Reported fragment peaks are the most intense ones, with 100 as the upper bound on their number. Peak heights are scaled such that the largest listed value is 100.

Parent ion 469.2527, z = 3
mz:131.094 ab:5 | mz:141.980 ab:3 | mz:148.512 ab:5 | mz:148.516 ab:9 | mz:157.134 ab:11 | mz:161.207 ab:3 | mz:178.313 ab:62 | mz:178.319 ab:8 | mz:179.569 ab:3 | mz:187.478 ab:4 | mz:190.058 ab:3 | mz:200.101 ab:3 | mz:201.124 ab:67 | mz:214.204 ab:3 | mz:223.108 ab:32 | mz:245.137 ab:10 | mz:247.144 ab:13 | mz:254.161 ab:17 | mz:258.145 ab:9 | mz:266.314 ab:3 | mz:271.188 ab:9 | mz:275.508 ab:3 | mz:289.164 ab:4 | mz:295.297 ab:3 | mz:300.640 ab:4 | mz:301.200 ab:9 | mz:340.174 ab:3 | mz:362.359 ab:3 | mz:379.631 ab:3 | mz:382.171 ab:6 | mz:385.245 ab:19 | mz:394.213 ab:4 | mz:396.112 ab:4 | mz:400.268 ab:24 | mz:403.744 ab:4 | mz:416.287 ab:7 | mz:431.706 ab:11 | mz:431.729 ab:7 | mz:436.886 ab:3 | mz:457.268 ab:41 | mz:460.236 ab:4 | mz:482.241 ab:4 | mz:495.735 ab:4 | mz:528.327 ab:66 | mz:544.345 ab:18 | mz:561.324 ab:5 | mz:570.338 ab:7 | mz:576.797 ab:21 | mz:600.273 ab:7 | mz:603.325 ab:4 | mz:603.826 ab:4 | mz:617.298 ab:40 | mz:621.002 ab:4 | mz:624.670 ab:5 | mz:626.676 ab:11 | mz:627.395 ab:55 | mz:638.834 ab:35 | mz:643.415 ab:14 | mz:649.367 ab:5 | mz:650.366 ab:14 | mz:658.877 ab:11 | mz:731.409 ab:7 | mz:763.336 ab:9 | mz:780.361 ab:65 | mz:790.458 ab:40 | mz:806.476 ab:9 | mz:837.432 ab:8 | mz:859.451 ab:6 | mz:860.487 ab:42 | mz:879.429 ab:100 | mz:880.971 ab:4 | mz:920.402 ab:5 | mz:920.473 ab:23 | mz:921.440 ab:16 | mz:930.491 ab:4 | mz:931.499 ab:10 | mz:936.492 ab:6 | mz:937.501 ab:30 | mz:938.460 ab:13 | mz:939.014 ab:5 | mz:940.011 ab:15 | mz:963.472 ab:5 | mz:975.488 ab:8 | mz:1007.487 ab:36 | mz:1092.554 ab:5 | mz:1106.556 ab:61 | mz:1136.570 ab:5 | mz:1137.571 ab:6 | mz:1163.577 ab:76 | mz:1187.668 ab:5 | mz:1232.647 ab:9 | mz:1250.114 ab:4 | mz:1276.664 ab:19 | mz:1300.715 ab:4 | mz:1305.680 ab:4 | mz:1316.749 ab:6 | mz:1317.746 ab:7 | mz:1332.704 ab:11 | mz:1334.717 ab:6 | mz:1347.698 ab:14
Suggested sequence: RPWC[Carbamidomethyl]YVQVGLK (99%)
Modifications: carbamidomethylation on C4
Explained intensity: 55%
Bond coverage: 9 of 10
Source protein: Urokinase-type plasminogen activator (PLAU, P00749)
Protein positions: 130-140
Protein's organism: Homo sapiens
Explained peaks: c(6) at 879.43; c(9) at 1163.58; z(5) at 528.33; c(5) at 780.36; c(8) at 1106.56; z(6) at 627.40; c(3) at 457.27; c(4) at 617.30; z(7) at 790.46; c(7) at 1007.49; c(10)++ at 638.83; z(4) at 400.27; y(9)++ at 576.80; c(10) at 1276.66; y(5) at 544.35; b(2) at 254.16; y(6) at 643.42; b(6)++ at 431.71; y(7) at 806.48; b(5) at 763.34; c(2) at 271.19; z(3) at 301.20; b(4) at 600.27; y(4) at 416.29; b(5)++ at 382.17; z(9)+H at 1137.57; z(9) at 1136.57; z(1) at 131.09; b(4)++ at 300.64; b(7)++ at 495.74; y(7)++ at 403.74

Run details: The analysed material came from Homo sapiens. The sample: method: Orbitrap Fusion Lumos, trypsin digest, EThcD. Digested with trypsin. Tandem mass spectra were obtained by EThcD.